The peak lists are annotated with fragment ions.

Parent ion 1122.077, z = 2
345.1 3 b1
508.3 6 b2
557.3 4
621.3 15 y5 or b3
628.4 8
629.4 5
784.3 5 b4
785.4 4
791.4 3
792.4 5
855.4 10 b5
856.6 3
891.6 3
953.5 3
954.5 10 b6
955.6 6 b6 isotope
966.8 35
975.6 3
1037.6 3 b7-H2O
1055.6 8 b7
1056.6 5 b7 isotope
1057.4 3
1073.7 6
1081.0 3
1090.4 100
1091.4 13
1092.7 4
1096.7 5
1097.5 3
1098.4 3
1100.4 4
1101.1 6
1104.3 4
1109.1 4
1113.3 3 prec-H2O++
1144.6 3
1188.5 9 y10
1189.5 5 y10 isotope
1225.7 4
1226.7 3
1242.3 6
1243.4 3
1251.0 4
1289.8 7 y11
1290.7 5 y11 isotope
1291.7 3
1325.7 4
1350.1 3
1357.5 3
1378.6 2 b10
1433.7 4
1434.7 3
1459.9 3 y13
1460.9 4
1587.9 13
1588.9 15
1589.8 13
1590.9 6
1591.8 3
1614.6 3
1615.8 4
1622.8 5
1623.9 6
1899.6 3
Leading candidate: [+229.1629]-DYIYAVTPLLEDALM[+15.9949]DR, probability 0.99
Theoretical neutral mass: 2242.1394 Da
Intensity explained: 23%
Cleavages seen: 7 of 16
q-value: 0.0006
Protein's organism: Homo sapiens
Order not shown by the fragments: I3-Y4, P8-L10, E11-R17

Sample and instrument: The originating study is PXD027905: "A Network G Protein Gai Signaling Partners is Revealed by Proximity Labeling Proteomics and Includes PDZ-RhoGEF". The sample was obtained from Homo sapiens. The protein sample was treated with trypsin for digestion. Acquisition: CID on Orbitrap Fusion. Fragments were measured at unit resolution, so match them within 0.5 m/z.